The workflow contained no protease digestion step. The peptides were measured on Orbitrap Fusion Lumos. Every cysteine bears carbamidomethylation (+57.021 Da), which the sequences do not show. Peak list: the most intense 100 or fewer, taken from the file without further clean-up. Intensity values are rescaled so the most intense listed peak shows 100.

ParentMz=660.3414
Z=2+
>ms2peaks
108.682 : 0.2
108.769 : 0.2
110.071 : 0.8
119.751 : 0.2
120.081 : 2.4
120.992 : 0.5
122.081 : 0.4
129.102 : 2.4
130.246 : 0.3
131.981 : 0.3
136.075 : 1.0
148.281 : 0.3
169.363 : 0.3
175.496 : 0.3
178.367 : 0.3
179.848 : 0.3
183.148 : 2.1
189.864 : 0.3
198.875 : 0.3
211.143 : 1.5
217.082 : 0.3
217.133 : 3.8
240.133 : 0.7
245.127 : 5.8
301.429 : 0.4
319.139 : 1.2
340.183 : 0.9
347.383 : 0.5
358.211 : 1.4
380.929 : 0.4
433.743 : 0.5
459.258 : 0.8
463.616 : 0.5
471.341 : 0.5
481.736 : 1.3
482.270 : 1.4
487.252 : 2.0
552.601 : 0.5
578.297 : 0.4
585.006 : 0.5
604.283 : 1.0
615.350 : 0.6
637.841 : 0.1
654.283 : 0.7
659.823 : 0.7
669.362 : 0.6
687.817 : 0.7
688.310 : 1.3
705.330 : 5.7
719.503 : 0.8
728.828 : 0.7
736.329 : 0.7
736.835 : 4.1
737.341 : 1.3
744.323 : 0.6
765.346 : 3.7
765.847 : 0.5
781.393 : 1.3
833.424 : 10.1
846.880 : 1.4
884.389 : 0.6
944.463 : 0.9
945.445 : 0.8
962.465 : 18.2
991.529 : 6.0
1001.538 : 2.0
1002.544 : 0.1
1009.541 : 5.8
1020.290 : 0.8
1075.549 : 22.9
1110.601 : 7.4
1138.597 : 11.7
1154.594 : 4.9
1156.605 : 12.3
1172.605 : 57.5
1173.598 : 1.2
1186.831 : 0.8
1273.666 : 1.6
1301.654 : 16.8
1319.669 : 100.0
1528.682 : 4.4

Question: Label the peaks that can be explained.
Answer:
parent: 1319.669
y9: 1172.605
y8: 1075.549
y7: 962.465
b9: 1138.597
y6: 833.424
a9: 1110.601
b2: 245.127
y5: 705.330
y9-H2O: 1154.594
a2: 217.133
imm F: 120.081
internal PI-CO: 183.148
b4: 487.252
b8: 1001.538
internal PI: 211.143
b3: 358.211
y7 2+: 481.736
y2: 319.139
y9 13C: 1173.598
imm Y: 136.075
y4: 604.283
y7-H2O: 944.463
internal PIE: 340.183
a4: 459.258
imm H: 110.071
y7-NH3: 945.445
b5: 615.350
y9-NH3 2+: 578.297
b8 13C: 1002.544

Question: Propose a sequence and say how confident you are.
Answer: FPIEKTREHY
Estimated confidence: 0.99

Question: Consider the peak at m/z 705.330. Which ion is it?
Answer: m/z 705.330 is assigned as y5, that is, the last 5 residues (TREHY), charge 1+.

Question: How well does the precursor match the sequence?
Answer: Theory gives m/z 660.3408; the error is then +1.0 ppm.

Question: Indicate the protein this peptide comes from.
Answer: RNA polymerase II subunit A C-terminal domain phosphatase (CTDP1, Q9Y5B0, Homo sapiens), residues 649 to 658.

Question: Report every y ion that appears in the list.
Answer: y2, y4, y5, y6, y7, y8 and y9.